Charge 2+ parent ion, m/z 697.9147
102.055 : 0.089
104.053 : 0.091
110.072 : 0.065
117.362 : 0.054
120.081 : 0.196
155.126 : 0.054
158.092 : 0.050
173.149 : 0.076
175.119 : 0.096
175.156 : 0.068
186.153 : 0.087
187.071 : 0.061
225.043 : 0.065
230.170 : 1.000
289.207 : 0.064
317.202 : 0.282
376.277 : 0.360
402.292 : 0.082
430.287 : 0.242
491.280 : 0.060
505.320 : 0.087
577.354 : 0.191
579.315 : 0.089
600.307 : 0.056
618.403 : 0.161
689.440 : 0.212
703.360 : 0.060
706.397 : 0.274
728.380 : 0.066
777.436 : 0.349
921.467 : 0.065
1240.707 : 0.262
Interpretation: [TMT6plex]-SLFEAIEK[TMT6plex] - firm
Elemental formula: C59[13C]8H109N11[15N]2O18 | Error: -5.3 ppm | Share of listed intensity explained: 72% | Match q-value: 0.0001 | Precursor neutral mass: 1393.815 Da
Matched peaks: 102.06 = immonium E, 120.08 = immonium F, 230.17 = tag ion, 289.21 = a1, 317.20 = b1, 376.28 = y1, 402.29 = a2, 430.29 = b2, 505.32 = y2, 577.35 = b3, 618.40 = y3, 689.44 = y4, 706.40 = b4, 777.44 = b5

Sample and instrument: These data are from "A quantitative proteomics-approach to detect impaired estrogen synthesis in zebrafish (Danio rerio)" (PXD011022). Sample origin: Danio rerio. Sample details: material: testis; time: 21 days exposure. Proteolysis: trypsin. The spectra were recorded on Q Exactive.